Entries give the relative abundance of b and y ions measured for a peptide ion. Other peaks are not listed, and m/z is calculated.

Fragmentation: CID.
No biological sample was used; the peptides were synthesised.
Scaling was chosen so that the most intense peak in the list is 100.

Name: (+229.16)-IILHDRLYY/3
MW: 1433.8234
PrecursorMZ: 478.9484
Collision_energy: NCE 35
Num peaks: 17
182.081 11 y1
343.254 7 b1
345.145 7 y2
353.744 16 b4^2+
411.258 14 b5^2+
433.711 28 y6^2+
456.338 28 b2
458.229 2 y3
489.308 17 b6^2+
490.253 4 y7^2+
545.850 30 b7^2+
546.795 8 y8^2+
569.422 47 b3
614.330 12 y4
627.382 100 b8^2+
729.357 31 y5
866.416 9 y6

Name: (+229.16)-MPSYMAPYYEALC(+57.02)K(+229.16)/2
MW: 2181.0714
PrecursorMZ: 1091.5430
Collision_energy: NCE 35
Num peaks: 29
361.211 19 b1
376.276 7 y1
458.263 1 b2
536.306 15 y2
545.295 5 b3
636.828 3 y8^2+
649.390 7 y3
708.359 17 b4
720.428 18 y4
737.867 1 y10^2+
839.399 39 b5
849.470 12 y5
910.436 50 b6
911.441 17 y13^2+
1007.489 2 b7
1012.534 15 y6
1170.552 6 b8
1175.597 5 y7
1272.650 100 y8
1333.616 6 b9
1343.687 33 y9
1462.658 9 b10
1474.727 18 y10
1533.696 6 b11
1637.791 4 y11
1646.780 7 b12
1724.823 2 y12
1806.810 4 b13
1821.875 46 y13

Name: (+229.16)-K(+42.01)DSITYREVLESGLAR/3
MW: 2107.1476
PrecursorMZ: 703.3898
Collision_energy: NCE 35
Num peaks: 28
359.240 1 y3
400.276 7 b1
408.737 2 b5^2+
416.262 3 y4
487.269 1 y9^2+
503.294 31 y5
515.303 46 b2
565.320 2 y10^2+
568.319 9 b7^2+
602.335 7 b3
632.336 16 y6
646.852 3 y11^2+
682.375 26 b9^2+
697.375 11 y12^2+
715.419 9 b4
738.917 12 b10^2+
745.420 18 y7
797.433 100 y14^2+
803.438 46 b11^2+
816.466 10 b5
844.489 12 y8
846.954 9 b12^2+
854.947 17 y15^2+
875.465 41 b13^2+
932.007 39 b14^2+
967.525 35 b15^2+
973.531 13 y9
979.530 4 b6

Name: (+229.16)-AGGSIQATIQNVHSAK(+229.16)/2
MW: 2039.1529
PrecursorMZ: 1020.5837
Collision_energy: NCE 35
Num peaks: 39
301.207 4 b1
358.229 6 b2
376.276 40 y1
415.250 17 b3
447.313 31 y2
502.282 29 b4
534.345 62 y3
563.333 6 y8^2+
615.366 44 b5
649.375 4 y10^2+
671.404 100 y4
743.425 85 b6
753.915 12 b13^2+
769.946 4 y12^2+
770.472 31 y5
797.431 8 b14^2+
813.462 6 y13^2+
814.462 58 b7
832.950 6 b15^2+
841.973 4 y14^2+
870.484 12 y15^2+
884.515 38 y6
915.510 50 b8
1012.574 12 y7
1028.594 19 b9
1125.658 38 y8
1156.652 44 b10
1226.705 52 y9
1270.695 42 b11
1297.743 56 y10
1369.764 65 b12
1425.801 25 y11
1506.823 46 b13
1538.885 8 y12
1593.855 15 b14
1625.917 2 y13
1664.892 21 b15
1682.939 8 y14
1739.960 6 y15

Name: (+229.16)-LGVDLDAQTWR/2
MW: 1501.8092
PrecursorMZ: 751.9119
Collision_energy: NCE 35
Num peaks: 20
343.254 9 b1
361.198 3 y2
400.276 7 b2
445.230 1 y7^2+
462.246 1 y3
499.344 7 b3
590.305 2 y4
614.371 50 b4
661.342 100 y5
727.455 5 b5
776.369 5 y6
842.482 85 b6
889.453 43 y7
913.519 5 b7
1004.480 11 y8
1041.578 8 b8
1103.548 4 y9
1142.625 8 b9
1160.569 18 y10
1328.705 3 b10

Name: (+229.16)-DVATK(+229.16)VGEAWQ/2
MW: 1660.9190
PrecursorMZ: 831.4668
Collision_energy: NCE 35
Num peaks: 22
333.156 2 y2
345.197 11 b1
444.266 9 b2
487.308 14 b5^2+
515.303 7 b3
536.842 16 b6^2+
565.353 9 b7^2+
616.350 7 b4
629.874 69 b8^2+
665.393 100 b9^2+
689.325 2 y6
758.432 88 b10^2+
973.608 9 b5
1046.583 6 y7
1072.677 9 b6
1129.698 2 b7
1147.631 8 y8
1218.668 10 y9
1258.741 5 b8
1317.736 7 y10
1329.778 5 b9
1515.857 1 b10

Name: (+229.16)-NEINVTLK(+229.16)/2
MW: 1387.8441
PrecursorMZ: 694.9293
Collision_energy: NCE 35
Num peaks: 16
344.213 30 b1
345.242 7 y4^2+
376.276 61 y1
473.256 100 b2
489.360 37 y2
523.326 3 y7^2+
586.340 48 b3
590.407 82 y3
689.476 10 y4
700.383 43 b4
799.451 55 b5
803.519 84 y5
900.499 34 b6
916.603 71 y6
1013.583 24 b7
1045.646 23 y7

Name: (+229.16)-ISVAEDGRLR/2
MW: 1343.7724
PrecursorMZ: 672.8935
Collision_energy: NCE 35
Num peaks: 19
288.203 5 y2
343.254 14 b1
430.286 10 b2
444.304 1 y3
458.254 1 y8^2+
501.326 81 y4
529.355 20 b3
585.838 59 b9^2+
600.392 14 b4
616.353 17 y5
729.434 31 b5
745.395 2 y6
816.432 4 y7
844.461 100 b6
901.483 2 b7
915.501 2 y8
1002.533 6 y9
1057.584 5 b8
1170.668 16 b9

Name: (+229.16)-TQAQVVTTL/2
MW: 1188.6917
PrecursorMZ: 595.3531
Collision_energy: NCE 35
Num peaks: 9
233.150 21 y2
334.197 38 y3
433.266 17 y4
530.314 33 b3
532.334 8 y5
658.372 8 b4
757.441 38 b5
856.509 100 b6
957.557 46 b7

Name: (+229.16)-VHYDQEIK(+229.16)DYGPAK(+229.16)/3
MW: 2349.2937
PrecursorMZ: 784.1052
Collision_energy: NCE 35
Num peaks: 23
301.197 9 y4^2+
329.239 18 b1
376.276 27 y1
466.298 9 b2
544.366 27 y3
601.387 45 y4
618.871 27 y7^2+
629.361 9 b3
675.413 27 y8^2+
736.419 27 b8^2+
739.935 18 y9^2+
744.388 82 b4
764.450 100 y5
793.933 82 b9^2+
803.964 73 y10^2+
861.477 36 y11^2+
875.464 55 b10^2+
879.477 18 y6
903.975 36 b11^2+
943.009 27 y12^2+
988.020 9 b13^2+
1001.489 18 b6
1011.538 100 y13^2+

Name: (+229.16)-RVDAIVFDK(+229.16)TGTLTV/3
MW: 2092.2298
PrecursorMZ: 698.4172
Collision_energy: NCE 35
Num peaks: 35
219.134 5 y2
300.687 56 b3^2+
336.206 7 b4^2+
386.271 4 b1
392.748 17 b5^2+
433.266 1 y4
442.282 28 b6^2+
474.800 1 y7^2+
485.340 16 b2
490.287 1 y5
515.816 12 b7^2+
532.313 4 y8^2+
573.329 100 b8^2+
591.335 18 y6
600.367 16 b3
605.848 5 y9^2+
655.382 9 y10^2+
671.404 10 b4
711.924 1 y11^2+
751.958 34 b9^2+
784.488 12 b5
802.482 22 b10^2+
830.993 22 b11^2+
854.490 1 y14^2+
881.517 51 b12^2+
883.556 15 b6
938.059 48 b13^2+
948.593 30 y7
988.583 13 b14^2+
1030.625 4 b7
1063.620 10 y8
1145.652 9 b8
1210.688 11 y9
1309.756 1 y10
1493.878 7 y12

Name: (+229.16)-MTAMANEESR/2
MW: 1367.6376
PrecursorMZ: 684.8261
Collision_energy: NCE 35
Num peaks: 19
262.151 54 y2
361.211 24 b1
391.194 19 y3
418.682 5 y7^2+
462.258 19 b2
504.724 3 y9^2+
520.236 5 y4
533.295 24 b3
634.279 11 y5
664.336 45 b4
705.316 17 y6
735.373 29 b5
836.357 20 y7
849.416 19 b6
907.394 31 y8
978.459 56 b7
1008.441 65 y9
1107.501 100 b8
1194.533 17 b9